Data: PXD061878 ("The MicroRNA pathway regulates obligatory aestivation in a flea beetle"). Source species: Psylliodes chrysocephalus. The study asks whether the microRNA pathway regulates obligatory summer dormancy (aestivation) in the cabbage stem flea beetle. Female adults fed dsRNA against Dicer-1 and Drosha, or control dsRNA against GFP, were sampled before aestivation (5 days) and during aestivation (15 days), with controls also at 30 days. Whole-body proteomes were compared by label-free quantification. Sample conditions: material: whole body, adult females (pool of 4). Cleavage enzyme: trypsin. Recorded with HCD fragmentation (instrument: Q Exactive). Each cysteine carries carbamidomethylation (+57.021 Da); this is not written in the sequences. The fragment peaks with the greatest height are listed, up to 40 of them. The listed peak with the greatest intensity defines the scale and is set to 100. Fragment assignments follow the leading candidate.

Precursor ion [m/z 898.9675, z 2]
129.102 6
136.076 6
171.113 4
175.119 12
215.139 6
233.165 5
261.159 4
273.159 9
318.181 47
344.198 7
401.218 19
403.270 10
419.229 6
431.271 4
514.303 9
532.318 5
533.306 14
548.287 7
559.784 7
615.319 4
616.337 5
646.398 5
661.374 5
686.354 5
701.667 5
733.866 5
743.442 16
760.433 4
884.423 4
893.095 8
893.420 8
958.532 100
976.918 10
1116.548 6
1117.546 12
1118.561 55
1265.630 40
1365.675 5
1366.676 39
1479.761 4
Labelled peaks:
175.119 y1
533.306 y5
760.433 y7
958.532 y9
1118.561 y10
559.784 y10 2+
1265.630 y11
1366.676 y12
1479.761 y13
171.113 b2
318.181 b3
532.318 b5
514.303 b5-H2O
661.374 b6-H2O
215.139 int LT
233.165 int FL-CO
261.159 int FL
419.229 int GFLT
Ranking:
1. LGFLTFCPTNLGTTVR (90%)
Modified residues: only the fixed ones; Molecular formula: C81H129N21O23S; Monoisotopic mass: 1795.9291 Da; Precursor mass error: -4.8 ppm; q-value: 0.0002; Source protein: arginine kinase (PSYICH_LOCUS4145, A0A9P0CNS8); Residues: 265-280; Order not shown by the fragments: L1-G2, P8-T9, N10-L11, G12-V15